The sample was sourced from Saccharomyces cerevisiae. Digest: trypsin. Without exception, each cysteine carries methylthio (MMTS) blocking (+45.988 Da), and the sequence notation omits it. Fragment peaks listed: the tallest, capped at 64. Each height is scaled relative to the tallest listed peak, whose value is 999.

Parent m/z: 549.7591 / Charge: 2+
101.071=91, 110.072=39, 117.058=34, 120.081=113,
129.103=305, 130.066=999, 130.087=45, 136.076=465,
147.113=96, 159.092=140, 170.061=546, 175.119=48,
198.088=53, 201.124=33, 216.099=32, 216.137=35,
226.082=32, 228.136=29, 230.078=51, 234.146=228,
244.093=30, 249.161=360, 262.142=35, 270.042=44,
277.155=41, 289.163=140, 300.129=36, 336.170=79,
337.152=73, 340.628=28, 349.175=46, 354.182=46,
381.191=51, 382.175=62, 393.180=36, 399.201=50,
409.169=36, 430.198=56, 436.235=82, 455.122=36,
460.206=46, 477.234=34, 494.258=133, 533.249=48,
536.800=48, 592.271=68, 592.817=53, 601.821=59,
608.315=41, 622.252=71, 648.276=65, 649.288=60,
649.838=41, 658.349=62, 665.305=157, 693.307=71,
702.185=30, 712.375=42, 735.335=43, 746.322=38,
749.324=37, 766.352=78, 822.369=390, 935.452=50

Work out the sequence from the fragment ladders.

The precursor is at m/z 549.7591, its charge is 2+, and its neutral mass is 1097.504 Da.

For the y series, read from the C-terminus and start from water plus a proton (19.018):
y1 147.113: +128.095 = K
y2 262.142: +115.029 = D
y3 393.180: +131.038 = M
y5 622.252: +229.072 = a gap that fits D + N (order open)
y6 735.335: +113.083 = L/I
y7 822.369: +87.034 = S
y8 935.452: +113.083 = L/I
Spacing between the final y ion and MH+: 163.06 = Y

The steps fix YLSL<229.072>MDK, where a mass stands for residues that they leave open. L = Leu or Ile.

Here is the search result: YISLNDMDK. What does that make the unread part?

The gap of 229.072 is ND, calculated 229.070.
Calculated mass 1097.506 Da; observed 1097.504 Da.

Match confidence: 99%
Peaks accounted for:
129.103: y1-H2O
130.087: y1-NH3
136.076: immonium Y
147.113: y1
249.161: a2
262.142: y2
277.155: b2
393.180: y3
622.252: y5
735.335: y6
822.369: y7
935.452: y8